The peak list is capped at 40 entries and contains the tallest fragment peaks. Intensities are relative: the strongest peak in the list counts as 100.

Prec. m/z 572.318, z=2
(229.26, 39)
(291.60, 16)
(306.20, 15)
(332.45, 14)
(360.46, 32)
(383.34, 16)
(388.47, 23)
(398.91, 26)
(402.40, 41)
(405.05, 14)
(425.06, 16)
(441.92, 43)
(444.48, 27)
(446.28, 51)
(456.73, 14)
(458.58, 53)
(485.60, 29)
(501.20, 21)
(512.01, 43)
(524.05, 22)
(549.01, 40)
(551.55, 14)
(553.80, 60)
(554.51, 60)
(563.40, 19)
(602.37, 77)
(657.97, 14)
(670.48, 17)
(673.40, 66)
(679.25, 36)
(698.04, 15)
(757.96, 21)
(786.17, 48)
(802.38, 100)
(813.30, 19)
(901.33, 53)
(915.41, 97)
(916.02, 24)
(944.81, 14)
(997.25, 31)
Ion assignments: 446.28 = y_4, 602.37 = y_6, 673.40 = y_7, 802.38 = y_8, 915.41 = y_9, 458.58 = y_9++, 229.26 = b_2, 813.30 = b_8, 563.40 = prec-H2O++
Best hit: DLIEAGVDALK - confident, 99%
Monoisotopic mass: 1142.6183 Da
Organism: Acetobacterium wieringae
Neutral mass: 1142.621 Da
Residues whose order the peaks leave open: D1-L2, G6-V7, A9-K11

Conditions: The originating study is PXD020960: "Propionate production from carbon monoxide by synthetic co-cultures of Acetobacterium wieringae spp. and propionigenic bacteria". Organisms in this study: Acetobacterium wieringae and Anaerotignum neopropionicum DSM 3847. Conditions of this sample: strain: Acetobacterium wieringae strain JM + Anaerotignum neopropionicum DSM 3847; material: cell pellet; treatment: carbon monoxide with 20 mM acetate; medium: basal medium with 1 mM formate, 0.1 g/L yeast extract, 20 mM acetate, CO/N2/CO2 (50:30:20) headspace; time: day 4; extract: SDS lysate, in-gel trypsin digest; fraction: gel slice 2. The proteins had been digested by trypsin. These are CID spectra acquired on LTQ Orbitrap. Fragment masses are of low resolution, good to about 0.5 m/z.